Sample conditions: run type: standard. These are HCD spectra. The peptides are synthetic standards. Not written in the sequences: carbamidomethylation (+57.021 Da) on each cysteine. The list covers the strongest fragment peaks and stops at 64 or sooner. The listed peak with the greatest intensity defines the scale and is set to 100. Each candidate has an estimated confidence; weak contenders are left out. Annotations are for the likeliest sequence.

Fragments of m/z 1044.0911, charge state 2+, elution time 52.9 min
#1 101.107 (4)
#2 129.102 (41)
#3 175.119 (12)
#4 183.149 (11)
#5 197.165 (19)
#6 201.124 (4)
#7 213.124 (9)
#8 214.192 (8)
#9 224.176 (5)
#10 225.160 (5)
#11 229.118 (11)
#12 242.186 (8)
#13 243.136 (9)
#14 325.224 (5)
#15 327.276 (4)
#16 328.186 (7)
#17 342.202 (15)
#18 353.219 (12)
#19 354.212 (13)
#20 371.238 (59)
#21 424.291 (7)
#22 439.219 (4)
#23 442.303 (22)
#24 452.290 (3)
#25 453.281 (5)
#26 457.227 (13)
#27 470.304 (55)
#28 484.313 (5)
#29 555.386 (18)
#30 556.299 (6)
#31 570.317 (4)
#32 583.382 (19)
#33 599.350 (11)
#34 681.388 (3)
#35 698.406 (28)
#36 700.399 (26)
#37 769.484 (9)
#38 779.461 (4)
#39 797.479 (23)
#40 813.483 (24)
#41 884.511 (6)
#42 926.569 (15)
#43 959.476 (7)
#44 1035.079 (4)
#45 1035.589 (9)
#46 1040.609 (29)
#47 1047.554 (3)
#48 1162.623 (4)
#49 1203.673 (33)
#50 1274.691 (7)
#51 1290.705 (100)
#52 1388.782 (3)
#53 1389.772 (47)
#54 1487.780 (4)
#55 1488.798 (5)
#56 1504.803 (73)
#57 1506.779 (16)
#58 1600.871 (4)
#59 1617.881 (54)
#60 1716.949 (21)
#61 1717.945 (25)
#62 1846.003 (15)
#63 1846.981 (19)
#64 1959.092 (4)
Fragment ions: {"y11": 1290.705, "y13": 1504.803, "y3": 371.238, "b4": 470.304, "b14": 1617.881, "y12": 1389.772, "y10": 1203.673, "y9": 1040.609, "b6": 698.406, "y6": 700.399, "b15 M+1": 1717.945, "y7": 813.483, "b7": 797.479, "a4": 442.303, "b15": 1716.949, "b5": 583.382, "a5": 555.386, "y16": 1846.003, "y8": 926.569, "internal-IEV": 342.202, "internal-EVLD": 457.227, "y3-NH3": 354.212, "b3-H2O": 353.219, "y1": 175.119, "internal-EV": 229.118, "y5": 599.350, "internal-IE": 243.136, "precursor-NH3²⁺": 1035.589, "a7": 769.484, "b2": 242.186, "a2": 214.192, "internal-VLD": 328.186, "b11": 1274.691, "b8": 884.511, "b2-H2O": 224.176, "y4-NH3": 453.281, "b2-NH3": 225.160, "a1": 101.107, "internal-EV-CO": 201.124, "precursor-H2O²⁺": 1035.079, "y13-NH3": 1487.780, "y17": 1959.092, "b7-H2O": 779.461, "b6-NH3": 681.388, "b4-H2O": 452.290}
Sequences that fit:
1) KIEVLDVSYNLLTEVPVR - firm
Mods: none
Formula: C95H159N23O29
Observed mass: 2086.168 Da
Order not shown by the fragments: E3-V4, P16-V17